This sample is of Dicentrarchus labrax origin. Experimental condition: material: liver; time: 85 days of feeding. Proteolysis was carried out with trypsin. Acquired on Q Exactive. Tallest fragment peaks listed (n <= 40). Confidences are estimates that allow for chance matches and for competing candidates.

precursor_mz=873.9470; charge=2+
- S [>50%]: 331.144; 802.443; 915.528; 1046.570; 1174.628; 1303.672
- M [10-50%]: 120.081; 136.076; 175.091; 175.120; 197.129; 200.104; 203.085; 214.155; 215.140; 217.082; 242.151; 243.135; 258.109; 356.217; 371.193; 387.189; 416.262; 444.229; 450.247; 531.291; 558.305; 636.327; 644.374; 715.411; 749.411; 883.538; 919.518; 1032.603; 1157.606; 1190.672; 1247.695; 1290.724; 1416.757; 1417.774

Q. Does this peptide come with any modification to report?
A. No reportable modification.

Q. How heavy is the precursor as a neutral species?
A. Evaluating 2 × (m/z − 1.00728) gives 1745.879 Da.

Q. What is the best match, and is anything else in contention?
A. MAQLEQMLSALDQLR, almost certain

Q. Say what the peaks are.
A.
a_2 175.091
y_1 175.120
AQ internal 200.104
b_2 203.085
QL-CO internal 214.155
LE-CO internal 215.140
QL internal 242.151
LE internal 243.135
EQ internal 258.109
b_3 331.144
QLE internal 371.193
y_3 416.262
b_4 444.229
y_4 531.291
y_5 644.374
y_6 715.411
y_7 802.443
y_8 915.528
y_9 1046.570
y_10-NH3 1157.606
y_10 1174.628
y_11 1303.672
y_12 1416.757
Probable second peptide in the scan: SEIGLGGTLGLLWFQR, 2+, precursor 873.98. Ions: b_2 217.082, b_4 387.189, y_3 450.247, y_4 636.327, y_5 749.411, y_7 919.518, y_8 1032.603, y_10 1190.672, y_11 1247.695